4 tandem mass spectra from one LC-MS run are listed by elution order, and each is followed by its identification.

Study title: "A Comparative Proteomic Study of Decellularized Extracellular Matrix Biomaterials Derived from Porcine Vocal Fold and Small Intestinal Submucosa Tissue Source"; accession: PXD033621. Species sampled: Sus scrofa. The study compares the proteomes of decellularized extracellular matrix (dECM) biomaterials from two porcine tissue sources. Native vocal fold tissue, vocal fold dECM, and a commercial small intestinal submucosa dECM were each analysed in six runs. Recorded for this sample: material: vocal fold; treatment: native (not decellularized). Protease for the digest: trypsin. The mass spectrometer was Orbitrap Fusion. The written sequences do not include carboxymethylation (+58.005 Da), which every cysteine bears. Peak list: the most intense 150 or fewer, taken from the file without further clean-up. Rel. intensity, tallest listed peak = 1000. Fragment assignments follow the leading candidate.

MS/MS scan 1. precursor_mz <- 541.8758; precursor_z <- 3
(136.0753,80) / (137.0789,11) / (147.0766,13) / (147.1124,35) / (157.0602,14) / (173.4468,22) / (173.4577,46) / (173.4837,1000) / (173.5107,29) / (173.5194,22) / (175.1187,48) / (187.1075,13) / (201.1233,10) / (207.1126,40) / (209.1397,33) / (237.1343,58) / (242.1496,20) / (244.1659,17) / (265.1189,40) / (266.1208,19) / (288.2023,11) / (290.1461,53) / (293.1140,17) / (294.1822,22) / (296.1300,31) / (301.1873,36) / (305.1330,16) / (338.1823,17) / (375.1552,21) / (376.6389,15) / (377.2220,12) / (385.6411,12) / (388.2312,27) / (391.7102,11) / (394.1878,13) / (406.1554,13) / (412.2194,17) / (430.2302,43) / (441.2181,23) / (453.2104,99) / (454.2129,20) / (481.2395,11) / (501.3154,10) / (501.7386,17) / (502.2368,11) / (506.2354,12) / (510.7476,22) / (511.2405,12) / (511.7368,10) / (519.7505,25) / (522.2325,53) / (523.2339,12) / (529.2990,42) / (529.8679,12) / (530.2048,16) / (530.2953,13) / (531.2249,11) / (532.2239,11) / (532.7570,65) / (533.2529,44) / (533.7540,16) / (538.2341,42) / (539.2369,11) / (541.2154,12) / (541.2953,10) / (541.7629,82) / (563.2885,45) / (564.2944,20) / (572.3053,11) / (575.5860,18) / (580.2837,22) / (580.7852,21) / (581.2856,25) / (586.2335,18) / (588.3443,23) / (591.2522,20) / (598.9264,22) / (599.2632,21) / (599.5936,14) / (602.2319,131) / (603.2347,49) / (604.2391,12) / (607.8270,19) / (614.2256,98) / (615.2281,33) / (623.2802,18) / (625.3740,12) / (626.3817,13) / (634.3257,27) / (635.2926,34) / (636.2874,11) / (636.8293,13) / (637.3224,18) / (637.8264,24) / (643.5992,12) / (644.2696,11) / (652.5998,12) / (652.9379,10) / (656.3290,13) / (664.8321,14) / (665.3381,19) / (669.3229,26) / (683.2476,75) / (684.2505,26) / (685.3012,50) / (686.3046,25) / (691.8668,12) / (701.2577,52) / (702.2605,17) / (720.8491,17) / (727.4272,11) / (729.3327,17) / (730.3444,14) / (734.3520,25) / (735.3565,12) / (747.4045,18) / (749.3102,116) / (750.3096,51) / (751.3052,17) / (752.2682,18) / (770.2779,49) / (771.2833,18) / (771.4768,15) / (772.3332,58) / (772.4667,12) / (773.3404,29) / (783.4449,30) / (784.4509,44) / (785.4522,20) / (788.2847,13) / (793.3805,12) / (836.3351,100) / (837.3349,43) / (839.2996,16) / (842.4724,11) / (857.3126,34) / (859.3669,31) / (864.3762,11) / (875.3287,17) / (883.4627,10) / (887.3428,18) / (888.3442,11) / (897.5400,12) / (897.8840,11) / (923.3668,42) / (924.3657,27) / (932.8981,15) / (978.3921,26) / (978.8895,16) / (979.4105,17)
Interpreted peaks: 147.1124 is y1 | 294.1822 is y2 | 441.2181 is y3 | 602.2319 is y4 | 749.3102 is y5 | 375.1552 is y5^2+ | 836.3351 is y6 | 923.3668 is y7 | 237.1343 is b2 | 338.1823 is b3 | 453.2104 is b4 | 614.2256 is b5 | 701.2577 is b6 | 788.2847 is b7 | 875.3287 is b8 | 377.2220 is y3-CH4SO | 538.2341 is y4-CH4SO | 685.3012 is y5-CH4SO | 772.3332 is y6-CH4SO | 859.3669 is y7-CH4SO | 683.2476 is b6-H2O | 770.2779 is b7-H2O | 385.6411 is b7-H2O^2+ | 857.3126 is b8-H2O | 209.1397 is a2 | 586.2335 is a5 | 454.2129 is b4 13C | 539.2369 is y4-CH4SO 13C | 603.2347 is y4 13C | 604.2391 is y4 13C2 | 615.2281 is b5 13C | 684.2505 is b6-H2O 13C | 686.3046 is y5-CH4SO 13C | 702.2605 is b6 13C | 750.3096 is y5 13C | 771.2833 is b7-H2O 13C | 773.3404 is y6-CH4SO 13C | 837.3349 is y6 13C | 924.3657 is y7 13C
Proposed sequence: HVTDCSSSFCM(+15.99)FK
Assignment confidence: near certain
Next best: n/a
Precursor error: +0.3 ppm; Residues the ladder does not order: H1-V2

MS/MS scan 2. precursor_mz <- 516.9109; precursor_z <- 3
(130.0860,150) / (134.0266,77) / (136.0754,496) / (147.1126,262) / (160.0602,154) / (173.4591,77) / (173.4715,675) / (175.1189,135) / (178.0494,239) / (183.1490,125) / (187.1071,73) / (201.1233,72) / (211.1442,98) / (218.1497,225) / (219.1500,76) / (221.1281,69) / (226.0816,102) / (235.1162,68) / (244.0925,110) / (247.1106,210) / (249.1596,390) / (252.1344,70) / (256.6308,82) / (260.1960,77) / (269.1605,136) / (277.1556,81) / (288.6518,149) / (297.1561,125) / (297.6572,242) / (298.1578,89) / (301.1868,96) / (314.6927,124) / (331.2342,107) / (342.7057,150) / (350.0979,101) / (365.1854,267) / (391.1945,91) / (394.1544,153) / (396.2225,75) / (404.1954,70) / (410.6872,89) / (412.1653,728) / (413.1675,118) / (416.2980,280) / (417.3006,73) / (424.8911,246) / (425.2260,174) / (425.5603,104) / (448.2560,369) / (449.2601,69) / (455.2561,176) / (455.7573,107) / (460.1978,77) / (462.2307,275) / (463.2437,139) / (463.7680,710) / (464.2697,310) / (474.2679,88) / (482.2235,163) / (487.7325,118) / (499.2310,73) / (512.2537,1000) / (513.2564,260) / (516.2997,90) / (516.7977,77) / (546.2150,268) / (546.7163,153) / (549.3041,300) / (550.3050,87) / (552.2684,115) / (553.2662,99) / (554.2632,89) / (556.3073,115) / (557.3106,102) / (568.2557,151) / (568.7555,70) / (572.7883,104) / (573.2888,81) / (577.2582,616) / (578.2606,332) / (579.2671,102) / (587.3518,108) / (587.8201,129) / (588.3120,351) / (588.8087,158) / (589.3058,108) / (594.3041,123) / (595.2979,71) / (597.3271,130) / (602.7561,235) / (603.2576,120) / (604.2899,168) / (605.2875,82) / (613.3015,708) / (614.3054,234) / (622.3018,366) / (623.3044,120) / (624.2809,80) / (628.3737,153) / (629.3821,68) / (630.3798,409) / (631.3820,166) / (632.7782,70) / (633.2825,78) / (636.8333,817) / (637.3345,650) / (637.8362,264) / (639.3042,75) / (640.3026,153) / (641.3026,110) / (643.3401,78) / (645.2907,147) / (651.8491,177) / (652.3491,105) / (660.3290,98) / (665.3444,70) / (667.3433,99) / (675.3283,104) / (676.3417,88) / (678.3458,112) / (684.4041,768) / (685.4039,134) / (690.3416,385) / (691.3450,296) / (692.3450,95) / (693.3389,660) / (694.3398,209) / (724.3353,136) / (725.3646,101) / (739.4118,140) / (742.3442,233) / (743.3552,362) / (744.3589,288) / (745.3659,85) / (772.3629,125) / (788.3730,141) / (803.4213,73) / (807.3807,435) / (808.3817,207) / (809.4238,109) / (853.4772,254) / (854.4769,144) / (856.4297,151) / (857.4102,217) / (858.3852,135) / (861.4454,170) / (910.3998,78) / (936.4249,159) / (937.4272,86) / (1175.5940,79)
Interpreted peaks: 147.1126 is y1 | 218.1497 is y2 | 365.1854 is y3 | 512.2537 is y4 | 256.6308 is y4^2+ | 613.3015 is y5 | 742.3442 is y6 | 412.1653 is b3 | 622.3018 is b5 | 693.3389 is b6 | 807.3807 is b7 | 404.1954 is b7^2+ | 936.4249 is b8 | 130.0860 is y1-NH3 | 201.1233 is y2-NH3 | 301.1868 is y3-CH4SO | 448.2560 is y4-CH4SO | 549.3041 is y5-CH4SO | 678.3458 is y6-CH4SO | 724.3353 is y6-H2O | 910.3998 is y8-NH3 | 394.1544 is b3-H2O | 604.2899 is b5-H2O | 675.3283 is b6-H2O | 460.1978 is b8-NH3^2+ | 134.0266 is a1 | 247.1106 is a2 | 594.3041 is a5 | 665.3444 is a6 | 396.2225 is internal PLAN | 413.1675 is b3 13C | 449.2601 is y4-CH4SO 13C | 513.2564 is y4 13C | 550.3050 is y5-CH4SO 13C | 605.2875 is b5-H2O 13C | 614.3054 is y5 13C | 623.3044 is b5 13C | 694.3398 is b6 13C | 808.3817 is b7 13C | 937.4272 is b8 13C
Proposed sequence: CLHPLANETFM(+15.99)AK
Assignment confidence: near certain
Next best: n/a
Precursor error: -0.2 ppm; Residues the ladder does not order: C1-H3, P4-L5

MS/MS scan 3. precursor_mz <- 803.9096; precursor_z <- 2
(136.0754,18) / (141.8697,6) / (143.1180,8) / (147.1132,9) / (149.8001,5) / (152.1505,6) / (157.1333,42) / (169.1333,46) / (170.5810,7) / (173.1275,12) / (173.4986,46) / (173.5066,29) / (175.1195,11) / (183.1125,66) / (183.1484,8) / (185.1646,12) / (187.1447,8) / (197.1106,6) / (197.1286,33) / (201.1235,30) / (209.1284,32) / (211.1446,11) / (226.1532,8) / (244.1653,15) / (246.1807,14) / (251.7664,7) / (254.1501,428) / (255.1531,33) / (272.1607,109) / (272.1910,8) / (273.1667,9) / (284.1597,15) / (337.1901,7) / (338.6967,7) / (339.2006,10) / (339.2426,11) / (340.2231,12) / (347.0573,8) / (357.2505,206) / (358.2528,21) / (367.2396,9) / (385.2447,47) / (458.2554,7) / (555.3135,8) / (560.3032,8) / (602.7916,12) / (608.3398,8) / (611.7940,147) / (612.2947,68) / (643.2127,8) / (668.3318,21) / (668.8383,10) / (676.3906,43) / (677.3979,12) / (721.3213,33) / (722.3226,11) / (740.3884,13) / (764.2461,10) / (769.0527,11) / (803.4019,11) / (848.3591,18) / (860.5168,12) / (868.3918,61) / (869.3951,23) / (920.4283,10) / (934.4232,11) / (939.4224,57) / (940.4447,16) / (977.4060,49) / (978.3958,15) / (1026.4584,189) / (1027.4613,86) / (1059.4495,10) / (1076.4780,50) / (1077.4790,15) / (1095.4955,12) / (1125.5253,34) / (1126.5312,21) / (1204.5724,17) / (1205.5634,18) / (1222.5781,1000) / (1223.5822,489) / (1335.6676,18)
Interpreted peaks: 147.1132 is y1 | 246.1807 is y2 | 560.3032 is y5 | 721.3213 is y6 | 868.3918 is y7 | 939.4224 is y8 | 1026.4584 is y9 | 1125.5253 is y10 | 1222.5781 is y11 | 611.7940 is y11^2+ | 1335.6676 is y12 | 668.3318 is y12^2+ | 201.1235 is b2 | 272.1607 is b3 | 385.2447 is b4 | 1204.5724 is y11-H2O | 1205.5634 is y11-NH3 | 602.7916 is y11-H2O^2+ | 183.1125 is b2-H2O | 254.1501 is b3-H2O | 367.2396 is b4-H2O | 173.1275 is a2 | 244.1653 is a3 | 357.2505 is a4 | 169.1333 is internal PV-CO | 183.1484 is internal IP-CO | 197.1286 is internal PV | 211.1446 is internal IP | 284.1597 is internal PVS | 255.1531 is b3-H2O 13C | 273.1667 is b3 13C | 358.2528 is a4 13C | 612.2947 is y11^2+ 13C | 668.8383 is y12^2+ 13C | 722.3226 is y6 13C | 869.3951 is y7 13C | 1027.4613 is y9 13C | 1126.5312 is y10 13C | 1223.5822 is y11 13C
Proposed sequence: LSAIPVSAFCNAEVK
Assignment confidence: near certain
Next best: n/a
Precursor error: -1.6 ppm; Residues the ladder does not order: L1-S2, N11-E13

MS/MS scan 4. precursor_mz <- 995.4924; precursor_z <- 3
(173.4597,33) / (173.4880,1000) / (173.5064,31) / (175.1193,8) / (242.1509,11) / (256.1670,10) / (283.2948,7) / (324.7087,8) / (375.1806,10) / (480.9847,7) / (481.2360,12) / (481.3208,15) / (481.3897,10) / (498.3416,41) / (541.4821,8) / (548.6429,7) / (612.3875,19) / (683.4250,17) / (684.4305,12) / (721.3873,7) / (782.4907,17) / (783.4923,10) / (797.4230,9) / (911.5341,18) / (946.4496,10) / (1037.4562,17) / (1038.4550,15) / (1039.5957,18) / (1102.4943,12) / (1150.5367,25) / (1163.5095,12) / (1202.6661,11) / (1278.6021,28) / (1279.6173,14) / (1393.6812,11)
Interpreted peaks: 175.1193 is y1 | 498.3416 is y4 | 612.3875 is y5 | 683.4250 is y6 | 782.4907 is y7 | 911.5341 is y8 | 1039.5957 is y9 | 1202.6661 is y10 | 1037.4562 is b9 | 1150.5367 is b10 | 1278.6021 is b11 | 481.3208 is y4-NH3 | 684.4305 is y6 13C | 783.4923 is y7 13C | 1038.4550 is b9 13C
Proposed sequence: RIYEDSDSALQLEDFYQEVANPLLR
Assignment confidence: very likely
Next best: n/a
Precursor error: -0.3 ppm; Residues the ladder does not order: R1-A9, L12-F15, P22-L24